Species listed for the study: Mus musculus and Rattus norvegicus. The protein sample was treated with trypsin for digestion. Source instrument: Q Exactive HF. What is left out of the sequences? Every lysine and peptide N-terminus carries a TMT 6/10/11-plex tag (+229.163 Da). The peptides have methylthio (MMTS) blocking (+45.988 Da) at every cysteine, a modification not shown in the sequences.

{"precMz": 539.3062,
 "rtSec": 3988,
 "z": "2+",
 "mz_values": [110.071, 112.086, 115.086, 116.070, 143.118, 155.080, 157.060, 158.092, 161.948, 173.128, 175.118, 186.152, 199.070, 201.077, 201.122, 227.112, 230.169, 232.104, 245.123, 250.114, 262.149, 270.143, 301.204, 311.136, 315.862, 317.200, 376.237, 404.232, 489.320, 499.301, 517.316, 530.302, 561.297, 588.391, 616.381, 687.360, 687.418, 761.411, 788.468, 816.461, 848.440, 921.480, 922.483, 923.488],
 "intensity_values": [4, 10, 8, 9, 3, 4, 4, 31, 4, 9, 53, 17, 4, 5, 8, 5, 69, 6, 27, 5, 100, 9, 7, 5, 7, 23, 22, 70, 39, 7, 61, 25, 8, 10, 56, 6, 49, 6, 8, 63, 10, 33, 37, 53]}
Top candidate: SSLVAESR 0.99
Mods: only the fixed ones | Formula: C42[13C]4H81N12[15N]O16 | Precursor mass error: -4.7 ppm | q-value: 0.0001 | Protein's organism: Rattus norvegicus | Precursor neutral mass: 1076.598 Da | Residues the ladder does not order: none
What each peak is:
imm. R-NH3: 112.09
y1-NH3+: 158.09
internal SL-CO: 173.13
y1+: 175.12
internal SL: 201.12
whole tag: 230.17
y2-NH3+: 245.12
y2+: 262.15
b1+: 317.20
a2+: 376.24
b2+: 404.23
a3+: 489.32
b3-H2O+: 499.30
b3+: 517.32
parent-H2O++: 530.30
y5+: 561.30
a4+: 588.39
b4+: 616.38
b5+: 687.42
y7+: 761.41
a6+: 788.47
b6+: 816.46